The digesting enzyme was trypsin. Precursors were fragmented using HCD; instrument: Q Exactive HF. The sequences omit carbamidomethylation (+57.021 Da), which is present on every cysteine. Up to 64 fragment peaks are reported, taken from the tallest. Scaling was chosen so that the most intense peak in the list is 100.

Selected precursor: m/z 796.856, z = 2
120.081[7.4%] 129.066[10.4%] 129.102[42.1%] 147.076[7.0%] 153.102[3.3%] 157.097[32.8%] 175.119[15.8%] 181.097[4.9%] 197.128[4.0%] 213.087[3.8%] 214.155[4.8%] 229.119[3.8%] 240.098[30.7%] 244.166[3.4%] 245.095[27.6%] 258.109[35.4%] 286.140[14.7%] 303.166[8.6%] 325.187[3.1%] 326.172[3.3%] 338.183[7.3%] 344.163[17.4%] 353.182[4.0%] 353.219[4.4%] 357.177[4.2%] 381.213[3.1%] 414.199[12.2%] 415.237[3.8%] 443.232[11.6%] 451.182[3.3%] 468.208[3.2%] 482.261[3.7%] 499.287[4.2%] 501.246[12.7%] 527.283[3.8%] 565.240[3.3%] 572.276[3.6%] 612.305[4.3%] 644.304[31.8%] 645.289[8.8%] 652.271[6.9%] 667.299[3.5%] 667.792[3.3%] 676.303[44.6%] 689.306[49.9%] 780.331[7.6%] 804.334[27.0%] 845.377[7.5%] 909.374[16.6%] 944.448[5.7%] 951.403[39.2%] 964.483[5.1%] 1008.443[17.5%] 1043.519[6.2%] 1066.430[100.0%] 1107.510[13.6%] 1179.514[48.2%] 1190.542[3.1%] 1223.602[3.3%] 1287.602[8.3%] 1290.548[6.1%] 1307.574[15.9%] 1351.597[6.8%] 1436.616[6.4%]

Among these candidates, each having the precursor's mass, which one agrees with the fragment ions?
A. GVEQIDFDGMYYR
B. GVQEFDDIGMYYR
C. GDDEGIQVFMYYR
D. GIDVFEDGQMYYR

Option A. Matched fragment ions of the b and y series: 14 for A, 9 for B, 3 for C and 5 for D.

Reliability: near certain, 99%
Marked peaks: 120.081 is Imm-F, 129.102 is a2, 157.097 is b2, 175.119 is y1, 229.119 is int VE, 240.098 is int EQ-H2O, 258.109 is int EQ, 286.140 is b3, 338.183 is y2, 357.177 is int VEQ, 414.199 is b4, 499.287 is a5, 501.246 is y3, 527.283 is b5, 645.289 is y10-H2O²⁺, 689.306 is y5, 804.334 is y6, 951.403 is y7, 1066.430 is y8, 1179.514 is y9, 1290.548 is y10-NH3, 1307.574 is y10, 1436.616 is y11